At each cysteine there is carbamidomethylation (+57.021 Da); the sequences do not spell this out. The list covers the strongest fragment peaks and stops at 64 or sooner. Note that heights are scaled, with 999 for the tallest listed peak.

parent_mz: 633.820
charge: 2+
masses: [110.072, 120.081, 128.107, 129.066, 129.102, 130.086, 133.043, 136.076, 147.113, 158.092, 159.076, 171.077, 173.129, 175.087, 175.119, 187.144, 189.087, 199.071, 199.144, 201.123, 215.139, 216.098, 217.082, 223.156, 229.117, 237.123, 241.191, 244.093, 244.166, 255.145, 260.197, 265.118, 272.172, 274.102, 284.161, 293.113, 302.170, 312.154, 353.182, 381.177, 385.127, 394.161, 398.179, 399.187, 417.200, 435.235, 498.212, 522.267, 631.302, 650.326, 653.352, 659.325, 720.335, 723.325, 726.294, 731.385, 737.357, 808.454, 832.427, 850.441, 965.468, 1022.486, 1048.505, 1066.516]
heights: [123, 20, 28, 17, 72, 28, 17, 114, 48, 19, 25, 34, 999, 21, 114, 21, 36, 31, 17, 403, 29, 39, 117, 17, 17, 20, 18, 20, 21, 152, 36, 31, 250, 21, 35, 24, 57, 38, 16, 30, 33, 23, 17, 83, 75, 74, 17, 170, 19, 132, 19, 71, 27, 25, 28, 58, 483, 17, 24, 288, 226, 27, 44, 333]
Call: SLTDLSQSYPR (prob. 0.99)
Modifications: none
Monoisotopic mass: 1265.6252 Da
Share of listed intensity explained: 80%
Bonds covered: 9 of 10
Measured neutral mass: 1265.625 Da
Ion assignments: [(136.076, "immonium Y"), (158.092, "y(1)-NH3"), (173.129, "a(2)"), (175.119, "y(1)"), (187.144, "int(LT-CO)"), (189.087, "int(TD-CO)"), (199.071, "int(TD-H2O)"), (201.123, "b(2)"), (215.139, "int(LT)"), (216.098, "int(SQ)"), (217.082, "int(TD)"), (229.117, "int(DL)"), (255.145, "y(2)-NH3"), (272.172, "y(2)"), (284.161, "b(3)-H2O"), (302.170, "b(3)"), (399.187, "b(4)-H2O"), (417.200, "b(4)"), (435.235, "y(3)"), (522.267, "y(4)"), (650.326, "y(5)"), (720.335, "y(6)-NH3"), (737.357, "y(6)"), (832.427, "y(7)-H2O"), (850.441, "y(7)"), (965.468, "y(8)"), (1048.505, "y(9)-H2O"), (1066.516, "y(9)")]

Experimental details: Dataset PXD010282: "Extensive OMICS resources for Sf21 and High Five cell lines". Species in the dataset: Spodoptera frugiperda and Trichoplusia ni. Experimental condition: strain: Sf21; material: cells; extract: tryptic peptides, high pH reversed-phase prefractionated; method: MaxQuant Andromeda peak list, HCD FTMS. The digesting enzyme was trypsin. Peaks come from MaxQuant's processed lists, in which most multiply charged fragments are given as 1+.